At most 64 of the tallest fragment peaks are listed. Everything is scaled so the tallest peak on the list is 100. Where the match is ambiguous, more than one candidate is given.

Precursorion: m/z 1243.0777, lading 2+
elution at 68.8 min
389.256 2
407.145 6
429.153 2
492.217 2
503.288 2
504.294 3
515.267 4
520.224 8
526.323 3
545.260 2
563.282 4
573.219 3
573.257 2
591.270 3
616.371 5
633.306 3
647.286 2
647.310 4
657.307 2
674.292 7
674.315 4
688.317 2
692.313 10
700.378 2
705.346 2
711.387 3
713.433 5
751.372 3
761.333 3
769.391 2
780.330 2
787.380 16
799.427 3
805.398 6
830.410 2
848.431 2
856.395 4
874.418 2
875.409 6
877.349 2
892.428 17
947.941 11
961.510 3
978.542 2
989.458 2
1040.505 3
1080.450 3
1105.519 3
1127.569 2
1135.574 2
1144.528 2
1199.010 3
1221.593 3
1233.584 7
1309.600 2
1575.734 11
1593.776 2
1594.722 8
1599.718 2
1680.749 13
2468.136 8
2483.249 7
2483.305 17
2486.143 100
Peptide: TC[Propionamide]MIATISPGM[Oxidation]ASC[Propionamide]ENTLNTLR, very high
PTMs: propionamide on C2, oxidation on M11 and propionamide on C14 | Chemical formula: C100H173N29O36S4 | Monoisotopic mass: 2484.1481 Da | Precursor error: -2.9 ppm | Bond coverage: 11 of 21 | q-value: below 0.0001 | From protein: Kinesin-like protein KIF2A (KIF2A, O00139)
Identified fragments:
- y3, 389.256
- y4, 503.288
- y5, 616.371
- y10, 1221.593
- y15, 1680.749
- y17++, 947.941
- y20++, 1105.519
- b3, 407.145
- b4, 520.224
- b5, 591.270
- b6, 692.313
- b7, 805.398
- b8, 892.428
- y14-H2O, 1575.734
- b5-H2O, 573.257
- b6-H2O, 674.292
- b7-H2O, 787.380
- b8-H2O, 874.418

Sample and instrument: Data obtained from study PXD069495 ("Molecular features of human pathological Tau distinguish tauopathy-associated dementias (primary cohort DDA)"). Organism of origin: Homo sapiens. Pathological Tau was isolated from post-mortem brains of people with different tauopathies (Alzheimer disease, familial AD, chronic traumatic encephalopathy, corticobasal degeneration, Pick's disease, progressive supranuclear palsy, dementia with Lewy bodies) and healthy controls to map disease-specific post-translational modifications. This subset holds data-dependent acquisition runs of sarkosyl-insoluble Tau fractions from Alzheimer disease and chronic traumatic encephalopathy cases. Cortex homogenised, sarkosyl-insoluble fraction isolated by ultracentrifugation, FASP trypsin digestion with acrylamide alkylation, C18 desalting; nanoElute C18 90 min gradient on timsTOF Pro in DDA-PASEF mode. Recorded for this sample: material: cerebral cortex; clinical group: chronic traumatic encephalopathy; extract: sarkosyl-insoluble fraction. The proteins were cleaved with trypsin. The instrument used was timsTOF Pro.